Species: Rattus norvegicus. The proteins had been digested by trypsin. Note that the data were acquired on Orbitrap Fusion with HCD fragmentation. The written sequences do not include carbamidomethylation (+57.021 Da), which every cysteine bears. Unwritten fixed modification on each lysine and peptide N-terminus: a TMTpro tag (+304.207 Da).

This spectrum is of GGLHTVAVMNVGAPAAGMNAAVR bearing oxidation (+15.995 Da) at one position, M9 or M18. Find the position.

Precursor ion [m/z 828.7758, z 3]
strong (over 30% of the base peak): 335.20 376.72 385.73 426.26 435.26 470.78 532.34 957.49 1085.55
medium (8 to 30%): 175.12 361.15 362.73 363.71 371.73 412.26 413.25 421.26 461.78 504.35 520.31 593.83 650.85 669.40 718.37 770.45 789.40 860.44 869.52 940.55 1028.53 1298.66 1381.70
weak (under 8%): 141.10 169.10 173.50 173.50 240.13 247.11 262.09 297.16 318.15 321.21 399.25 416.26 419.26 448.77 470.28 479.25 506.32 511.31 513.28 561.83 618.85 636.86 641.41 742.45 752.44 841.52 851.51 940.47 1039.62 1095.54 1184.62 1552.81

The modification resides on M9; written in full, GGLHTVAVM(ox)NVGAPAAGMNAAVR. The site that agrees with b10++ at 650.85, y10 at 957.49 and y12 at 1085.55 is M9 and not M18.

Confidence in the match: 0.99
Peak assignments: 175.12 y1; 416.26 y4; 718.37 y7; 789.40 y8; 860.44 y9; 957.49 y10; 479.25 y10++; 1028.53 y11; 1085.55 y12; 1184.62 y13; 1298.66 y14; 419.26 b2; 532.34 b3; 669.40 b4; 335.20 b4++; 770.45 b5; 385.73 b5++; 869.52 b6; 435.26 b6++; 940.55 b7; 470.78 b7++; 1039.62 b8; 520.31 b8++; 593.83 b9++; 650.85 b10++; 513.28 y5-NH3; 940.47 y10-NH3; 1381.70 y15-CH4SO; 752.44 b5-H2O; 376.72 b5-H2O++; 851.51 b6-H2O; 426.26 b6-H2O++; 461.78 b7-H2O++; 511.31 b8-H2O++; 504.35 a3; 641.41 a4; 742.45 a5; 841.52 a6; 141.10 internal-AP-CO; 169.10 internal-AP; 240.13 internal-APA; 247.11 internal-VM(ox); 262.09 internal-M(ox)N; 297.16 internal-GAPA; 318.15 internal-AVM(ox); 361.15 internal-VM(ox)N